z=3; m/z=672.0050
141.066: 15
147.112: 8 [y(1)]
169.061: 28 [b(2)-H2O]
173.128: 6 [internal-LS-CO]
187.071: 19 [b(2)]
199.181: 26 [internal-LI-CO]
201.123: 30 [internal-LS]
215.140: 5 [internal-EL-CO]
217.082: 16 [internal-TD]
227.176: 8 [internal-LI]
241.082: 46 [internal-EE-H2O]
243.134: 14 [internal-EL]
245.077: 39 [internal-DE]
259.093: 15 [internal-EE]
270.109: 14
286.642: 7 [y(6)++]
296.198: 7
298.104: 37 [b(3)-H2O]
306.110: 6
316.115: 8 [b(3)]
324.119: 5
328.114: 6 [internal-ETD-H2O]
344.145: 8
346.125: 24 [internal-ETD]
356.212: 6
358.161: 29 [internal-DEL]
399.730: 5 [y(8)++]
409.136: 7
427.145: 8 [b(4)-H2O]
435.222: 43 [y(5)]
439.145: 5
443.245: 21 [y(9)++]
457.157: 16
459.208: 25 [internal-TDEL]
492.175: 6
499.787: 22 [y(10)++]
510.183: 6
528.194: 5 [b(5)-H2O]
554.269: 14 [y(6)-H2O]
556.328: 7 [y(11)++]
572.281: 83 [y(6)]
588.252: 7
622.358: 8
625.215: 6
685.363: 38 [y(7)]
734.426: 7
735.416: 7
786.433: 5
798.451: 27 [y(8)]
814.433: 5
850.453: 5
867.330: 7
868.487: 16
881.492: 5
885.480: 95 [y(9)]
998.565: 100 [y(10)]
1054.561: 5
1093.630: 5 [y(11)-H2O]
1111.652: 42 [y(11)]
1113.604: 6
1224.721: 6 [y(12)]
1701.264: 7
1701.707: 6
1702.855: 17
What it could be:
#1 EGEETDELILSLIHGSGSK (prob. 0.99)
Cleavages seen: 11 of 18; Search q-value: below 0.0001

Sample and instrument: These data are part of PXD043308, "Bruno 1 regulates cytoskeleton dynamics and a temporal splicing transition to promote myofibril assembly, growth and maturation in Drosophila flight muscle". Derived from Drosophila melanogaster. Sample conditions: material: flight muscle. Cleaved with trypsin. Measured on Q Exactive HF (HCD).